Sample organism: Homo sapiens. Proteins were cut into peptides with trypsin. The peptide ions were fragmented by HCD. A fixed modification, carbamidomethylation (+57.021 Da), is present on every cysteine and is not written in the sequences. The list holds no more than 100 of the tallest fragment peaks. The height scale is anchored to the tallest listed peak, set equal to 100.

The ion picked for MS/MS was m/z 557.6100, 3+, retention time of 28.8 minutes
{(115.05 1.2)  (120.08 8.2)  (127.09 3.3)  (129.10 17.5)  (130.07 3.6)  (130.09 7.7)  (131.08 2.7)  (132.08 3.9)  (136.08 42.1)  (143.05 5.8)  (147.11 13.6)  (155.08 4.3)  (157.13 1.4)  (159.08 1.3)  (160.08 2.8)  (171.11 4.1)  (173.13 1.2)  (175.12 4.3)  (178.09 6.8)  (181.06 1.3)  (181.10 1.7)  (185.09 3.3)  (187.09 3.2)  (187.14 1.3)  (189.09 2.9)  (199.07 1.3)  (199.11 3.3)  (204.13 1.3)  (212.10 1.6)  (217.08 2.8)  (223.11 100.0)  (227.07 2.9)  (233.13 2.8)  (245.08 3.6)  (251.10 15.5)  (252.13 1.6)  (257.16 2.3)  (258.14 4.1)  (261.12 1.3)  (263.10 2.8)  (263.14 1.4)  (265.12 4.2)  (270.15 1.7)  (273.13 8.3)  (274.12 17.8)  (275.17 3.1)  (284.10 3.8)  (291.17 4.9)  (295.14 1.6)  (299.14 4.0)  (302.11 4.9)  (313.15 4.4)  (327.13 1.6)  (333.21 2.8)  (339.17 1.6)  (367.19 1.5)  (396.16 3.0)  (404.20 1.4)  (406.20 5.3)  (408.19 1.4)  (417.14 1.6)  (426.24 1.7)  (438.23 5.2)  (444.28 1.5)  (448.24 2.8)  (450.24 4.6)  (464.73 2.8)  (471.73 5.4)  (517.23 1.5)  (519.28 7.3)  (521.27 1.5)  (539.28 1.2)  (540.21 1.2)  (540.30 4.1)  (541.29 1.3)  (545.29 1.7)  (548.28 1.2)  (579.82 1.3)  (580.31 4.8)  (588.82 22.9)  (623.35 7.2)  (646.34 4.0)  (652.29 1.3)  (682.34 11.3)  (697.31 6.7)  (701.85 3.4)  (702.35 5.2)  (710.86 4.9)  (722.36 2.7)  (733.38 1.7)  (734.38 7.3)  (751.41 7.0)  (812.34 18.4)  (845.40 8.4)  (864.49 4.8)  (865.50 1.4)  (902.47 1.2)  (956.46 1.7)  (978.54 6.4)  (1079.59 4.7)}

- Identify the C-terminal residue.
  Lysine, symbol K.

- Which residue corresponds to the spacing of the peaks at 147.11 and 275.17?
  The interval measures 128.06 and matches glutamine (Q), residue mass 128.06.

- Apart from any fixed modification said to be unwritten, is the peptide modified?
  No reportable modification.

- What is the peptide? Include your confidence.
  SYEDPTNIQGKYQK, probability 0.90

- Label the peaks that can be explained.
  223.11 [a2]; 136.08 [imm. Y]; 588.82 [y10^2+]; 129.10 [y1-H2O]; 251.10 [b2]; 147.11 [y1]; 130.09 [y1-NH3]; 734.38 [y6-NH3]; 623.35 [y5]; 751.41 [y6]; 978.54 [y8]; 702.35 [y12-NH3^2+]; 438.23 [y3]; 710.86 [y12^2+]; 580.31 [y10-NH3^2+]; 864.49 [y7]; 1079.59 [y9]; 313.15 [int PTN]; 258.14 [y2-NH3]; 540.30 [y9^2+]; 171.11 [int PT-CO]; 646.34 [y11^2+]; 245.08 [int ED]; 701.85 [y12-H2O^2+]; 199.11 [int PT]; 275.17 [y2]; 227.07 [int ED-H2O]; 217.08 [int ED-CO]; 257.16 [y2-H2O]; 181.10 [int PT-H2O]; 426.24 [int PTNI]; 295.14 [int PTN-H2O]; 579.82 [y10-H2O^2+]

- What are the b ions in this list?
  b2.

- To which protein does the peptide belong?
  Spectrin alpha chain, erythrocytic 1 (SPTA1, P02549), residues 80 to 93.

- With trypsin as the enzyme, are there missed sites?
  1 missed, following K11.